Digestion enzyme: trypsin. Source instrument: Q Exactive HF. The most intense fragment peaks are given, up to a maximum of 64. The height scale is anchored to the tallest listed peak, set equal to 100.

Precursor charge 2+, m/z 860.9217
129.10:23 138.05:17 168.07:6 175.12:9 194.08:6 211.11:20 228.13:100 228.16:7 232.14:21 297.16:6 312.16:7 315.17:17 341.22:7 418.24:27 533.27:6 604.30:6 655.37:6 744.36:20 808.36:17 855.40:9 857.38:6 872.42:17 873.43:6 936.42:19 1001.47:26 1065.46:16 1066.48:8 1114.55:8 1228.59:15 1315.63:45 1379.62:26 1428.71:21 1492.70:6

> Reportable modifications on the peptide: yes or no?
Affirmative: oxidation on M10.

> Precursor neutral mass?
Using (m/z − 1.00728) × 2, the mass is 1719.829 Da.

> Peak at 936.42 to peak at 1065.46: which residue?
Observed 129.04, residue mass 129.04, matched to glutamate (E).

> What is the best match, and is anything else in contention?
VQISDLEQGM(ox)ADSVGR - 90%

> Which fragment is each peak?
175.12 y1+, 232.14 y2+, 418.24 y4+, 533.27 y5+, 604.30 y6+, 808.36 y8+, 936.42 y9+, 1065.46 y10+, 228.13 b2+, 341.22 b3+, 744.36 y8-CH4SO+, 872.42 y9-CH4SO+, 1001.47 y10-CH4SO+, 1114.55 y11-CH4SO+, 211.11 b2-NH3+

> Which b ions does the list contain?
b2 and b3.